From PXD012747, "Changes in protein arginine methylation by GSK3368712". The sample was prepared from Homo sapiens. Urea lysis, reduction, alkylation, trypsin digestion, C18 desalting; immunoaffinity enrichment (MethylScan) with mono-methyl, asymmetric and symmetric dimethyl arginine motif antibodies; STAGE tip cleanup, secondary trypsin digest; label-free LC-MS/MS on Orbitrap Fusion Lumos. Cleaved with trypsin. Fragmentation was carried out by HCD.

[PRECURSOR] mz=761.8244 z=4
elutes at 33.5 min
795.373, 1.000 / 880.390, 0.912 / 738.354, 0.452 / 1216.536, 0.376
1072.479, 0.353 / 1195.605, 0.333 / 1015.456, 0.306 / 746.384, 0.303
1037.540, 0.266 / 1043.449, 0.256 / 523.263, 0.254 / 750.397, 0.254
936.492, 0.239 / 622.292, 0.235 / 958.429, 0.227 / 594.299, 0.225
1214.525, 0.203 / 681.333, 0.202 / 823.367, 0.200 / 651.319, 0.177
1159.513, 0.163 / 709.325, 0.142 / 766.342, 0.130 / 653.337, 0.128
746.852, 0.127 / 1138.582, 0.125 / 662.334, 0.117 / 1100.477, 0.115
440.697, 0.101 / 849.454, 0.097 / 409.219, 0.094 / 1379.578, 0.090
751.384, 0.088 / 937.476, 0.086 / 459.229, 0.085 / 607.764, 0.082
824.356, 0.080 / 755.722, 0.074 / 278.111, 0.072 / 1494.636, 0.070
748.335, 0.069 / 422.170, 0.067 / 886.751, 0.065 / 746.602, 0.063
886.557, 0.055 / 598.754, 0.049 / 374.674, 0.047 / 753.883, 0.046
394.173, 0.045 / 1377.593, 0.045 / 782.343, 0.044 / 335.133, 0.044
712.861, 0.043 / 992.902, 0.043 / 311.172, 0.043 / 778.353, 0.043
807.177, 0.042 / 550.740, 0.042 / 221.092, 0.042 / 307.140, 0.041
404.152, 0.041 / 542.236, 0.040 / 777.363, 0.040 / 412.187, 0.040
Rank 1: R(me)GGSSYSGGGYGGGYSSGGYGSGGYGGSANSFR
Conf.: 0.99
Theoretical neutral mass: 3043.2717 Da | Bond coverage: 22 of 32 | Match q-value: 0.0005 | Protein match: ATP-dependent RNA helicase A (DHX9, Q08211) | Location: 1175-1207 | Protein's organism: Homo sapiens | Order not fixed by the main ion series: R1-S5, S16-G19, S31-R33
Peaks accounted for:
m/z 221.092: internal GY
m/z 278.111: internal GGY
m/z 335.133: internal GGGY
m/z 374.674: b8-H2O²⁺
m/z 409.219: y3
m/z 412.187: b9²⁺
m/z 440.697: b10²⁺
m/z 459.229: b5
m/z 523.263: y4
m/z 550.740: b12²⁺
m/z 594.299: y5
m/z 598.754: b14-H2O²⁺
m/z 607.764: b14²⁺
m/z 622.292: b6
m/z 681.333: y6
m/z 709.325: b7
m/z 738.354: y7
m/z 748.335: b8-H2O
m/z 766.342: b8
m/z 777.363: y8-H2O
m/z 778.353: y8-NH3
m/z 795.373: y8
m/z 823.367: b9
m/z 880.390: b10
m/z 958.429: y9
m/z 992.902: y22-NH3²⁺
m/z 1015.456: y10
m/z 1043.449: b11
m/z 1072.479: y11
m/z 1100.477: b12
m/z 1159.513: y12
m/z 1214.525: b14
m/z 1216.536: y13
m/z 1377.593: b15
m/z 1379.578: y14